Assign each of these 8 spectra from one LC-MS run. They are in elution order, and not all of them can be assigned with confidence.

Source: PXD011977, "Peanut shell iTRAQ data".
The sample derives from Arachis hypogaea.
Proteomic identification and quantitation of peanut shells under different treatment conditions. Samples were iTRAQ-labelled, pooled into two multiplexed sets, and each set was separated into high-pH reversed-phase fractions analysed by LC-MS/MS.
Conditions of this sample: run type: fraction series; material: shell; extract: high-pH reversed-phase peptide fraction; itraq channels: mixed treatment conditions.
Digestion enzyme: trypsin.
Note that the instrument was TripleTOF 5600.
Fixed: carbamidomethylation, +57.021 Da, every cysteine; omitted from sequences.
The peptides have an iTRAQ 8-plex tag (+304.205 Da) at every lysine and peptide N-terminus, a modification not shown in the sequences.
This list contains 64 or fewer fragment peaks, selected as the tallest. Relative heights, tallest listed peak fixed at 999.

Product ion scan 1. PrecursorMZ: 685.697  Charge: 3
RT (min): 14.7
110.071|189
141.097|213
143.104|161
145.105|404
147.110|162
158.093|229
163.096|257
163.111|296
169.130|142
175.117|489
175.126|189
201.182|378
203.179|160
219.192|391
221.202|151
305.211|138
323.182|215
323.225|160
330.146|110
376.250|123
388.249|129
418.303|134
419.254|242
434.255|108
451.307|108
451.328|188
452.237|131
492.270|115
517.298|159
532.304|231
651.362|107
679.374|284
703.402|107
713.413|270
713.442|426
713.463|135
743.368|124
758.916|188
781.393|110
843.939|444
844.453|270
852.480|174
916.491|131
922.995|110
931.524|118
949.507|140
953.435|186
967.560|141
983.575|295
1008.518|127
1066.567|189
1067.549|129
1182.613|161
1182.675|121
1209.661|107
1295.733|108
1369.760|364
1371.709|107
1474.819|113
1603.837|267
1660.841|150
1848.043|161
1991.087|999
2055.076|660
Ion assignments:
  158.09 y1-17
  175.12 y1
  305.21 whole tag
  532.30 b3-64
  679.37 b4-64
  713.44 y6
  743.37 b4
  758.92 y13^2
  983.58 y8
  1182.61 y10-17
  1603.84 y14
Peptide matches: {"M(ox)SGFLSENRPVQTLR": "90%"}
Bonds covered: 6 of 14
Stretches of unproven order: G3-F4, L5-E7, N8-R9, P10-L14

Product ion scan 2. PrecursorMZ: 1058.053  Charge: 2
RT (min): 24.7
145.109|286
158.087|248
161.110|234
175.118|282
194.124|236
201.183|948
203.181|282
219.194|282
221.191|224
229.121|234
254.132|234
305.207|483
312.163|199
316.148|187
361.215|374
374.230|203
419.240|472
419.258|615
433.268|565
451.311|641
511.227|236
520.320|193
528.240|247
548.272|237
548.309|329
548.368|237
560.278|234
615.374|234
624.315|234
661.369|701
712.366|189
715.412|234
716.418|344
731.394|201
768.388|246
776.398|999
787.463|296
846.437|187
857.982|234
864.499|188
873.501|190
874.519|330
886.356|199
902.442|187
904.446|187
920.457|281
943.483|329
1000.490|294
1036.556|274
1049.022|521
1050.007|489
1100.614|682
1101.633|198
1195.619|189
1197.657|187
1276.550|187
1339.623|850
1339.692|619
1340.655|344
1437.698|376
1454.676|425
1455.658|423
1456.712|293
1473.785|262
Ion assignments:
  175.12 y1
  305.21 whole tag
  316.15 int(ESV)
  361.22 y3
  419.26 b1
  661.37 b3
  731.39 y7
  776.40 b4
  902.44 b6-18
  920.46 b6
  1049.02 precursor-18^2
  1339.62 y13
  1437.70 b11-18
  1454.68 y14
  1455.66 b11
Peptide matches: {"NELDGSFTSEAVAESVR": "90%"}
Bonds covered: 8 of 16
From protein: Glycosyltransferase (Ahy_B03g062857, A0A444ZVQ8)
Protein's organism: Arachis hypogaea
Stretches of unproven order: E2-L3, G5-S6, F7-E10, V12-E14, S15-V16

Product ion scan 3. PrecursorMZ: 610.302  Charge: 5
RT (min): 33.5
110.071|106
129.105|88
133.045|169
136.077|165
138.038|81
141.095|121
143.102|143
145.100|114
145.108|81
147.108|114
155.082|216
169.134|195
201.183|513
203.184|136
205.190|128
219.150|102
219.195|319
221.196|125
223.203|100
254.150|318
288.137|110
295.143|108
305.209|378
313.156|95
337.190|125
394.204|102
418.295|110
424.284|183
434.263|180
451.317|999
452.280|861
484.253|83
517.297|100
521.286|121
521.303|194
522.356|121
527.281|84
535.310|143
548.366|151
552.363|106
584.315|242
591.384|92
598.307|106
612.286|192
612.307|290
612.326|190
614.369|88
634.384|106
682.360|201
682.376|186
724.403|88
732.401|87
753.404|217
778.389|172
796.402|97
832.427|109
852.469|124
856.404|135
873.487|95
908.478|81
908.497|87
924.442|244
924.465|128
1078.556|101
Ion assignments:
  254.15 int(PGV)
  305.21 whole tag
  424.28 a1
  451.32 y1
  452.28 b1
  552.36 y2
  584.32 a2
  591.38 y3-18
  612.31 b2
  724.40 y4
  778.39 b4-18
  796.40 b4
  908.48 y6-18
  924.47 b5
Peptide matches: {"FCPSQPGVICAPVGTFVDSDGTK": "90%"}
Bonds covered: 7 of 22
From protein: Uncharacterized protein (Ahy_A05g023646, A0A445D4P4)
Protein's organism: Arachis hypogaea
Stretches of unproven order: P3-S4, P6-S19, D20-G21

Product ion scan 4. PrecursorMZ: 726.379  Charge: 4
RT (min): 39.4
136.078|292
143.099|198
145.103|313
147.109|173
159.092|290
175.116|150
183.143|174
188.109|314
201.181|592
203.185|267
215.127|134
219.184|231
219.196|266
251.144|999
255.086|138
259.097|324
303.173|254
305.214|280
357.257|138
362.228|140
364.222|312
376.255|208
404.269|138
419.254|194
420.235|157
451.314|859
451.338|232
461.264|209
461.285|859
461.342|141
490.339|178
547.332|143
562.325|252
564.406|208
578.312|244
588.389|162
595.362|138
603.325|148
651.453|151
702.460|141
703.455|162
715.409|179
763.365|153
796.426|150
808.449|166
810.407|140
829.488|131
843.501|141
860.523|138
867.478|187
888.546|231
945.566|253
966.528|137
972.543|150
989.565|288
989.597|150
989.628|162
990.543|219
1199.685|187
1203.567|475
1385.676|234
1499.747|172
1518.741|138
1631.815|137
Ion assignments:
  159.09 imm. W
  420.24 b1
  451.31 y1
  578.31 b3
  595.36 y3
  796.43 b5
  990.54 y6-18
Peptide matches: {"DSAFAATAPLTASEVTGVWQGSK": "60%", "something unlisted": "40%"}

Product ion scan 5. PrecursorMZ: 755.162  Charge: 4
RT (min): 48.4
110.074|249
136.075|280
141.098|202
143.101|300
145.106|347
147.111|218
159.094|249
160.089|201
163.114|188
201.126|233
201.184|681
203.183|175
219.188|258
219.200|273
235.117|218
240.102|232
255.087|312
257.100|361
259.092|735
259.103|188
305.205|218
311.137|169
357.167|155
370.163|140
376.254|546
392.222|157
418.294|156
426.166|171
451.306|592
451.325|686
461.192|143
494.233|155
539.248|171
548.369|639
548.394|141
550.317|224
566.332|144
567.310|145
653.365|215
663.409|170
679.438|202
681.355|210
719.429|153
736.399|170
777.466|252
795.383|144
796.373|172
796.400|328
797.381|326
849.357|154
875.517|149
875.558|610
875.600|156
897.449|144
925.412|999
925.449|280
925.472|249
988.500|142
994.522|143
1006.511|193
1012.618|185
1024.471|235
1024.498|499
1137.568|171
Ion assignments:
  110.07 imm. H
  376.25 b1
  451.33 y1
  550.32 b3
  653.37 a4
  663.41 y9^2
  679.44 y3
  681.36 b4
  777.47 y11^2
  796.37 b5
  875.56 y5
  925.41 b6
  1012.62 y6
  1024.50 b7
  1137.57 b8
Peptide matches: {"ASSMDEVLQQADIISLHPVLDK": "99%"}
Bonds covered: 13 of 21
Stretches of unproven order: Q9-A11, D12-I13, I14-L16, P18-V19, L20-D21

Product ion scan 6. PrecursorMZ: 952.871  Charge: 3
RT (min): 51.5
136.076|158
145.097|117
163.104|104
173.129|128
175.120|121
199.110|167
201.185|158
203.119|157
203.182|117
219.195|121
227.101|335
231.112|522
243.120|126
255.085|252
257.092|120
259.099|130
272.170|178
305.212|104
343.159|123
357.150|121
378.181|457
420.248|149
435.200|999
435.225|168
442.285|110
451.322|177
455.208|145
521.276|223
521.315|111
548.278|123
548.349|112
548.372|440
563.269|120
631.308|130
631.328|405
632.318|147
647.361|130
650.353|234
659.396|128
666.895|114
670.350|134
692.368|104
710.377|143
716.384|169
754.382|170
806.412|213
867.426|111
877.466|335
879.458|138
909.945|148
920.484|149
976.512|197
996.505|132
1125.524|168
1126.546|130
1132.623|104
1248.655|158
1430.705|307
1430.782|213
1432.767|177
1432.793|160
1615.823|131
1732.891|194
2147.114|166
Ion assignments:
  305.21 whole tag
  451.32 y1
  548.37 y2
  647.36 b3
  659.40 y3-18
  716.38 b4-18
  996.51 b6
  1125.52 b7
Peptide matches: {"DLNSFDEITSGIATANILEPK": "90%"}
Bonds covered: 5 of 20
From protein: Serine carboxypeptidase-like (Ahy_A10g051290, A0A445BCE0)
Protein's organism: Arachis hypogaea
Stretches of unproven order: D1-N3, S4-D6, I8-E19

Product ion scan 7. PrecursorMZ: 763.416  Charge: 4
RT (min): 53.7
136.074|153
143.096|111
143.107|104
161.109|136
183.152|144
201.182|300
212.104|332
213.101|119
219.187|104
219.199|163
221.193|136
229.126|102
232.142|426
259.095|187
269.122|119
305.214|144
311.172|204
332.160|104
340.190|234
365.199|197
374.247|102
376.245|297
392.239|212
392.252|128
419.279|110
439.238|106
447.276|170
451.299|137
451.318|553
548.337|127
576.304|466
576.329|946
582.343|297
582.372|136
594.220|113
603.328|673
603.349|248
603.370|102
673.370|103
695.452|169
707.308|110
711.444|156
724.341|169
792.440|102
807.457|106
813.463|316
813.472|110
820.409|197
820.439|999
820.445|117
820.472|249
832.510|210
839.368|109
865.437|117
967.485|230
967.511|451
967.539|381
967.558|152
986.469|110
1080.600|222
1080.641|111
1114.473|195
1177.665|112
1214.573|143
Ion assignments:
  269.12 int(GPN)
  305.21 whole tag
  311.17 int(PNV)
  376.25 b1
  451.32 y1
  548.34 a3
  576.33 b3
  673.37 b4
  695.45 y3
  820.45 b5
  832.51 y4
  967.51 b6
  1080.60 b7
Peptide matches: {"AAEPFFLLAGPNVIESEEHIMK": "90%"}
Bonds covered: 9 of 21
From protein: 3-deoxy-8-phosphooctulonate synthase (Ahy_A04g017877, A0A445DCB5)
Protein's organism: Arachis hypogaea
Stretches of unproven order: A2-E3, L8-E18, I20-M21

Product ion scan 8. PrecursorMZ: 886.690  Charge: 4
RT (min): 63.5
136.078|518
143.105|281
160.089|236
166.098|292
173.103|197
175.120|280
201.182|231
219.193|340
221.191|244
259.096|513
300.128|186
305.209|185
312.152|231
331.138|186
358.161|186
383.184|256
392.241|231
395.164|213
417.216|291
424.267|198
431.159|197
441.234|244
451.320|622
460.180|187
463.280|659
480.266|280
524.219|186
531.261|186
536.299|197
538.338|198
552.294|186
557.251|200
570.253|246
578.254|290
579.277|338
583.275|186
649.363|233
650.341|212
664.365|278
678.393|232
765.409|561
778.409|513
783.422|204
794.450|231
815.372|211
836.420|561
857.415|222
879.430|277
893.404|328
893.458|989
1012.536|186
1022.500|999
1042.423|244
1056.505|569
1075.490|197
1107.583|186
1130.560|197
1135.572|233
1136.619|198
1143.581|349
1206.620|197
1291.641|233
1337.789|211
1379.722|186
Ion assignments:
  136.08 imm. Y
  175.12 y1
  392.24 b1
  431.16 int(WED)
  463.28 b2
  480.27 y4
  578.25 y5-17
  649.36 b3
  778.41 b4
  836.42 y8
  1022.50 y9
  1056.51 b6
  1135.57 y10
  1143.58 y21^2
Peptide matches: {"SAWEDYTTASDADLIAEQHIWAAVDAYAR": "90%"}
Bonds covered: 11 of 28
Stretches of unproven order: D5-Y6, A9-H19, A22-D25, A26-A28